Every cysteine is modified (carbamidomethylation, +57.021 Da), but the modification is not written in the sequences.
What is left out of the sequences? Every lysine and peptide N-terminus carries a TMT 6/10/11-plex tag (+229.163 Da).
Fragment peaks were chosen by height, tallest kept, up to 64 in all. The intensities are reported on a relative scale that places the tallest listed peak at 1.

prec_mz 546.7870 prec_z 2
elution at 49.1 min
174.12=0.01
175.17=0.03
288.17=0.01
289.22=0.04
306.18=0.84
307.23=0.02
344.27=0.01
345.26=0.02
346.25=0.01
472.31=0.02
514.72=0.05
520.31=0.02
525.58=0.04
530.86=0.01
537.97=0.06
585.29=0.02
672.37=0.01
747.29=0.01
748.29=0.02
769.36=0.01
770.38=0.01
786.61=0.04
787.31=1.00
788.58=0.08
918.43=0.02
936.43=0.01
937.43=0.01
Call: NQLSDMR
Confidence in the match: 99%
Not ruled out: n/a
Modifications: only the fixed ones
Formula: C41[13C]4H78N13[15N]O15S
Cleavages seen: 5 of 6
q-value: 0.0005
Neutral mass: 1091.559 Da
Stretches of unproven order: L3-S4
Annotated peaks:
- b5, 787.31
- y2, 306.18
- precursor-H2O++, 537.97
- y2-NH3, 289.22
- y1, 175.17
- b6, 918.43
- b2, 472.31
- b1, 344.27
- b4, 672.37

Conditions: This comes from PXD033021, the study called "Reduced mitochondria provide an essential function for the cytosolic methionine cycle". Sample source (organism): Paratrimastix pyriformis. Experimental condition: material: cells; tmt channels: differential centrifugation subcellular fractions (LOPIT). Digest: trypsin. Acquisition: CID on Orbitrap Fusion. Fragments were measured at unit resolution, so match them within 0.5 m/z.